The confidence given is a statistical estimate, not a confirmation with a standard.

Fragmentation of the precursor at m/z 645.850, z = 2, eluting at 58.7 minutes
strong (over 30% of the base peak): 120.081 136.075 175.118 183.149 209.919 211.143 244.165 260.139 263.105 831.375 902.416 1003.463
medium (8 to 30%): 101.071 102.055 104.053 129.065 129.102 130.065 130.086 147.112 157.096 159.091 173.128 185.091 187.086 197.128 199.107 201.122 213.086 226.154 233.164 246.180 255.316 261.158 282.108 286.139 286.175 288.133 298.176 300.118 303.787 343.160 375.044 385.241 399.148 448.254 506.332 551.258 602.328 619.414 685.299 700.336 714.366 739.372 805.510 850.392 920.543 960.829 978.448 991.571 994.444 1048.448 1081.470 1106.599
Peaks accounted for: 147.112 = y1 +K; 246.180 = y2 +V; 506.332 = y4 +LF; 619.414 = y5 +I; 805.510 = y7 +SV; 920.543 = y8 +D; 991.571 = y9 +A; 1106.599 = y10 +D; 602.328 = y11++ +P; 185.091 = b2 +SP; 300.118 = b3 +D; 129.102 = y1-H2O; 130.086 = y1-NH3; 282.108 = b3-H2O; 157.096 = a2; 399.148 = internal PDAD; 120.081 = imm(F)
Match: SPDADSVILFVK
Match probability: 99%
Alternative assignments: none found
Formula: C59H95N13O19
Calculated mass: 1289.6867 Da
Matched intensity: 23%
Backbone bonds with an ion: 9 of 11
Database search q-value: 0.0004
Protein: Translocon-associated protein subunit alpha (LOC116305411, A0A6P8IVP0)
Termini: one end was not made by the enzyme

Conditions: The sample was sourced from Actinia fragacea. Sample details: extract: SDT buffer protein extract, trypsin digest. Proteins were proteolysed with trypsin. MS instrument: Q Exactive HF | fragmentation: HCD.